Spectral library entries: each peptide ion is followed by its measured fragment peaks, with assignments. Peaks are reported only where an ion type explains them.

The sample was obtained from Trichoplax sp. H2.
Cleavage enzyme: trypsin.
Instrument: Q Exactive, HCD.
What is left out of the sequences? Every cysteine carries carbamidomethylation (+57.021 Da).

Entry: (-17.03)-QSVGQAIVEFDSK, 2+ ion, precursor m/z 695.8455
101.071[12] = Q immonium;
120.081[38] = F immonium;
129.102[62] = y1-18;
130.086[17] = y1-17;
147.113[61] = y1;
234.144[15] = y2;
280.127[15] = b3-18;
355.162[15] = b4;
372.188[14] = internal SVGQ;
483.216[17] = b5;
496.241[14] = y4;
554.257[25] = b6;
724.343[100] = y6;
837.425[50] = y7;
908.467[19] = y8
Estimated confidence: secure, 99%

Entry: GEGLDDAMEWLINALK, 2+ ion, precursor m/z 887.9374
129.102[15] = y1-18;
130.086[11] = y1-17;
147.113[9] = y1;
159.077[16] = a2;
187.071[24] = b2;
226.082[11] = b3-18;
244.092[100] = b3;
412.255[15] = internal LINA;
445.277[61] = y4;
671.453[20] = y6;
857.527[22] = y7;
986.568[50] = y8;
1117.615[21] = y9;
1188.635[17] = y10;
1418.682[25] = y12
Estimated confidence: secure, 99%

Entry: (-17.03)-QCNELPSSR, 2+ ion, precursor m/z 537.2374
84.045[23] = a1;
86.097[100] = L/I immonium;
87.056[19] = N immonium;
101.071[10] = Q immonium;
102.055[10] = E immonium;
133.043[9] = C(cam) immonium;
175.119[32] = y1;
272.069[9] = b2;
386.111[7] = b3;
446.235[71] = y4;
515.157[5] = b4;
559.317[19] = y5
Estimated confidence: secure, 99%

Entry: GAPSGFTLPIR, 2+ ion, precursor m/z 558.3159
86.097[100] = L/I immonium;
101.071[7] = a2;
120.081[40] = F immonium;
129.065[5] = b2;
157.097[18] = internal PS-28;
158.091[5] = y1-17;
175.118[18] = y1;
185.092[21] = internal PS;
385.253[9] = y3;
494.284[32] = y9^2;
599.385[22] = y5;
803.469[20] = y7;
890.504[27] = y8
Estimated confidence: secure, 99%

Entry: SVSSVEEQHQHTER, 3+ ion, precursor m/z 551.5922
159.113[100] = a2;
175.072[3] = internal SS;
175.119[10] = y1;
187.108[22] = b2;
256.129[7] = b3-18;
274.141[4] = b3;
304.162[2] = y2;
404.196[3] = y6^2;
405.209[6] = y3;
523.743[3] = y8-18^2;
532.747[2] = y8^2;
542.270[11] = y4;
588.265[7] = y9-18^2;
597.271[8] = y9^2;
646.802[8] = y10^2;
670.323[8] = y5;
681.319[1] = y11-18^2;
690.316[11] = y11^2;
724.834[6] = y12-18^2;
725.326[8] = y12-17^2;
733.835[54] = y12^2;
807.385[9] = y6;
935.453[2] = y7;
1064.491[6] = y8;
1193.525[2] = y9
Estimated confidence: secure, 99%